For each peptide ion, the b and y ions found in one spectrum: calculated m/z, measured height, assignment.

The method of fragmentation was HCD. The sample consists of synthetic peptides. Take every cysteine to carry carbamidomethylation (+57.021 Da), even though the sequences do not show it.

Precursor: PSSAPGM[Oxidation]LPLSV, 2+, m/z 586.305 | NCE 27
118.086[13] y1
185.092[6] b2
205.118[74] y2
272.124[9] b3
318.202[2] y3
343.161[27] b4
415.255[70] y4
440.214[2] b5
497.235[6] b6
528.339[24] y5
644.271[36] b7
757.355[100] b8
829.449[44] y8
854.408[3] b9
967.492[35] b10
987.518[2] y10
1054.524[8] b11

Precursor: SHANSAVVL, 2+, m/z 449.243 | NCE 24
132.102[20] y1
231.170[29] y2
284.627[4] b6^2
296.135[1] b3
334.162[10] b7^2
383.696[5] b8^2
410.178[1] b4
497.210[2] b5
568.247[21] b6
667.316[100] b7
766.384[30] b8

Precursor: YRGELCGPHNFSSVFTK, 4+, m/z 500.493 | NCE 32
147.113[82] y1
248.160[72] y2
320.172[7] b2
395.229[94] y3
506.236[89] b4
533.769[7] y9^2
535.745[36] b9^2
581.329[48] y5
592.767[100] b10^2
610.807[26] y11^2
619.320[77] b5
666.301[28] b11^2
690.822[27] y12^2
929.473[13] y8